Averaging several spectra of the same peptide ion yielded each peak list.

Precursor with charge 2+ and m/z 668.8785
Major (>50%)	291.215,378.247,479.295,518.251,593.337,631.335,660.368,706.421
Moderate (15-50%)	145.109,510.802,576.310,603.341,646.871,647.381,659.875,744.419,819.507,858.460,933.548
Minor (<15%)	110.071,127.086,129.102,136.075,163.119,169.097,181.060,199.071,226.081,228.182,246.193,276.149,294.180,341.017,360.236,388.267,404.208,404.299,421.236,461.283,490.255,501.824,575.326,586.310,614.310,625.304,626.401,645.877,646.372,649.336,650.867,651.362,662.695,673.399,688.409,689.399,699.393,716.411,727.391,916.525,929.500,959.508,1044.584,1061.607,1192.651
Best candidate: [iTRAQ4plex]-MQNLLNTSK[iTRAQ4plex]
Est. probability: 99%
Chemical formula: C51[13C]6H101N15[15N]2O17S; Calculated monoisotopic mass: 1335.7424 Da; Explained intensity: 82%; Cleavages seen: 8 of 8; Stretches of unproven order: none
Fragment assignments: 593.34 y4 | 631.34 b4 | 518.25 b3 | 660.37 parent-NH3(2+) | 706.42 y5 | 291.22 y1 | 378.25 y2 | 479.30 y3 | 145.11 whole tag | 603.34 a4 | 659.88 parent-H2O(2+) | 744.42 b5 | 819.51 y6 | 933.55 y7 | 858.46 b6 | 576.31 y4-NH3 | 490.26 a3 | 1061.61 y8 | 404.21 b2 | 1044.58 y8-NH3 | 575.33 y4-H2O | 276.15 b1 | 688.41 y5-H2O | 959.51 b7 | 360.24 y2-H2O | 727.39 b5-NH3 | 916.53 y7-NH3 | 461.28 y3-H2O | 614.31 b4-NH3 | 689.40 y5-NH3

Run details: In terms of species, the sample is from Plasmodium falciparum. Fragmentation type: HCD.